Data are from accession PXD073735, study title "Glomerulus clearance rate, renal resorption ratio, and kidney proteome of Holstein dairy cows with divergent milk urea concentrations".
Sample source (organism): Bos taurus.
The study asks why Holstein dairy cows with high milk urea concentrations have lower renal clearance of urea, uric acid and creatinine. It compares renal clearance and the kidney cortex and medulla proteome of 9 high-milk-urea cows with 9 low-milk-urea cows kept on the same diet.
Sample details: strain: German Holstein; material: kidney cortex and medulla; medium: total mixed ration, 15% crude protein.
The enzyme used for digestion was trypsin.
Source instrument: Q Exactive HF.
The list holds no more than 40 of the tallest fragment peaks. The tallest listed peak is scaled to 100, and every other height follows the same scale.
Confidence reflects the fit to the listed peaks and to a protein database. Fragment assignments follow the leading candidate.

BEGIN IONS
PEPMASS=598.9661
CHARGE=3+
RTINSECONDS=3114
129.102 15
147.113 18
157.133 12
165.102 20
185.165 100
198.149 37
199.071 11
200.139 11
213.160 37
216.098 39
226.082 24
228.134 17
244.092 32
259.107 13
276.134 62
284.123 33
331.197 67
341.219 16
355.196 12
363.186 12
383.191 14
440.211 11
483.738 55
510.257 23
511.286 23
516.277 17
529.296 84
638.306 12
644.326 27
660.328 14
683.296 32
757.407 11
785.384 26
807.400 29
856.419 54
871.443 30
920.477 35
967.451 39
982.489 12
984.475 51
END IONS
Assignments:
mz,ion
147.113,y1
331.197,y3
529.296,y5
644.326,y6
757.407,y7
871.443,y8
244.092,b2
683.296,b7
129.102,y1-H2O
511.286,y5-H2O
982.489,y9-NH3
226.082,b2-H2O
216.098,a2
284.123,PAD internal
383.191,PADV internal
440.211,NLDP internal
Sequences that fit:
#1 NEPADVGLQNLDPTPSK (0.99)
Theoretical neutral mass: 1793.8796 Da
Intensity explained: 40%
Bond coverage: 8 of 16
Stretches of unproven order: N1-E2, P3-G7, L8-Q9, P13-T14, P15-S16
Looks chimeric with: LVQAFQFTDK [z=2] - b2 213.160, b3 341.219, y3 363.186, y4 510.257, y6 785.384, y7 856.419, y8 984.475